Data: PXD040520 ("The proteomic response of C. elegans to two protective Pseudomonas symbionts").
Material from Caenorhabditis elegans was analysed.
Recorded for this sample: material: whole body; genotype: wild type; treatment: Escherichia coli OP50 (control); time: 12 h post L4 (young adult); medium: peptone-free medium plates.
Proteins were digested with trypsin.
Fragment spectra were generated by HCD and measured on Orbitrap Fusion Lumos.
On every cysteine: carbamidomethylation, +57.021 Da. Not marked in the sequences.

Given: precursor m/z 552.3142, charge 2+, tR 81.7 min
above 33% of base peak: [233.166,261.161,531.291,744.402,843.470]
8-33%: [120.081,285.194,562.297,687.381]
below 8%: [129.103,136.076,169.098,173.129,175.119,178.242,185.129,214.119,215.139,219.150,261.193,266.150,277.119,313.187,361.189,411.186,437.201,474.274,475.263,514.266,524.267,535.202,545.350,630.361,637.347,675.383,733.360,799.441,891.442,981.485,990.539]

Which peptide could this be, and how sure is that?
LFVGGVPTSAR
Estimated probability: 0.99

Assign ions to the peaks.
Imm-F at 120.081, y1 at 175.119, internal VGG at 214.119, a2 at 233.166, b2 at 261.161, y5++ at 266.150, internal VGGV at 313.187, internal FVGG at 361.189, b5 at 474.274, y5-NH3 at 514.266, y5 at 531.291, y6 at 630.361, y7 at 687.381, y8 at 744.402, y9 at 843.470, y10 at 990.539

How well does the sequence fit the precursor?
Calc. m/z 552.3140, error +0.3 ppm.

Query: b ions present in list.
b2 and b5.